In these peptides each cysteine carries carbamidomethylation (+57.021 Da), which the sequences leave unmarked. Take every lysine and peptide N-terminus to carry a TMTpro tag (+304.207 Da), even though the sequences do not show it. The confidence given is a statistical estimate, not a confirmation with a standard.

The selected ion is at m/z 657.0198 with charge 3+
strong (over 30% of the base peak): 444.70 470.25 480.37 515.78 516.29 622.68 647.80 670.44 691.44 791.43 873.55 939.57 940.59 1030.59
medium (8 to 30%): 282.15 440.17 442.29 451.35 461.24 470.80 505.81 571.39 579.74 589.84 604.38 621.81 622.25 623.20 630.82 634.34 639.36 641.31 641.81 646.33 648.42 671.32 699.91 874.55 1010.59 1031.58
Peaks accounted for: 442.29 (y4+), 571.39 (y5+ +E), 670.44 (y6+ +V), 939.57 (y9+ +PTA), 470.25 (y9++), 1010.59 (y10+ +A), 505.81 (y10++), 589.84 (y12++ +PA), 791.43 (b4+), 1030.59 (b7+ +PAA), 699.91 (b11++), 671.32 (y6+ 13C), 940.59 (y9+ 13C), 1031.58 (b7+ 13C)
Peptide: ADWNPAAPTAVEPIGR (90%)
Monoisotopic mass: 1968.0390 Da | Explained intensity: 40% | Protein: 3-methyl-2-oxobutanoate dehydrogenase (2-methylpropanoyl-transferring) (KY5_4121, A0A291QBQ8) | Residues: 194-209 | Neutral mass: 1968.038 Da | Stretches of unproven order: A1-N4, P5-A6, P8-A10, P13-R16

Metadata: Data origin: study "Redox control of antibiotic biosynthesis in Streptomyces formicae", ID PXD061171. The specimen is from Streptomyces formicae. Experimental condition: material: whole-cell biomass; medium: SFM agar; time: 5 days growth. Protease: trypsin. Instrument: Orbitrap Eclipse; fragmentation: CID. Low-resolution MS/MS; allow 0.5 m/z on fragment masses.